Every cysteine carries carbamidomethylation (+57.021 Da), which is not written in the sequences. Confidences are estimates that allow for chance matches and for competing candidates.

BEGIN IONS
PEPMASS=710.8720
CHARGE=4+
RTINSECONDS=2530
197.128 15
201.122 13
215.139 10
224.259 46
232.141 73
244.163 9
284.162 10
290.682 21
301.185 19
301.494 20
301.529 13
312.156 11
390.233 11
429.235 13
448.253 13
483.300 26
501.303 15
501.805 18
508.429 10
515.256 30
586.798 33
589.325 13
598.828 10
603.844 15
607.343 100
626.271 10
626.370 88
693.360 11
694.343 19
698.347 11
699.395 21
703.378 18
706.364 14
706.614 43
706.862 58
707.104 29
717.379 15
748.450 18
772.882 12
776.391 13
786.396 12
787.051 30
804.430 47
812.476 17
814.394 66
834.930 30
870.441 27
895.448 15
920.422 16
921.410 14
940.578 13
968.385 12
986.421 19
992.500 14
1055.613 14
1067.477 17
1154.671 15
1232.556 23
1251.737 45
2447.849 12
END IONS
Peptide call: RVNLPPAPRPDGPWDVSEVSRPGEGR
Reliability: 0.90
Other contenders: none
Calculated monoisotopic mass: 2839.4478 Da
Mass error: +3.9 ppm
Cleavages seen: 10 of 25
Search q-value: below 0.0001
Protein: DUF3710 domain-containing protein (OGH68_28015, A0ABY6IG91)
Position in protein: 38-63
Observed mass: 2839.459 Da
Fragment assignments: 232.141 (y2) | 290.682 (b5^2+) | 429.235 (y8^2+) | 483.300 (b4) | 501.303 (b9^2+) | 501.805 (b9^2+ isotope) | 515.256 (y5) | 586.798 (y11^2+) | 598.828 (b11-NH3^2+) | 607.343 (b11^2+) | 698.347 (y19^3+) | 706.364 (precursor-H2O^4+) | 706.614 (precursor-NH3^4+) | 706.862 (precursor-NH3^4+ isotope) | 748.450 (b7) | 814.394 (y15^2+) | 834.930 (b15^2+) | 870.441 (b24^3+) | 895.448 (y25^3+) | 920.422 (y17^2+) | 992.500 (b18^2+)

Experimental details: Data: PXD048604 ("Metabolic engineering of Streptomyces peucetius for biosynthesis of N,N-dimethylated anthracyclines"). In terms of species, the sample is from Streptomyces peucetius subsp. caesius. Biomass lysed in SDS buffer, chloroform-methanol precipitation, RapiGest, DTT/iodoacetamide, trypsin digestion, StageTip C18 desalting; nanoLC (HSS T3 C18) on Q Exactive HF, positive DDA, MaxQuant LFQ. Digestion was done with trypsin. Data were collected with HCD fragmentation on Q Exactive HF.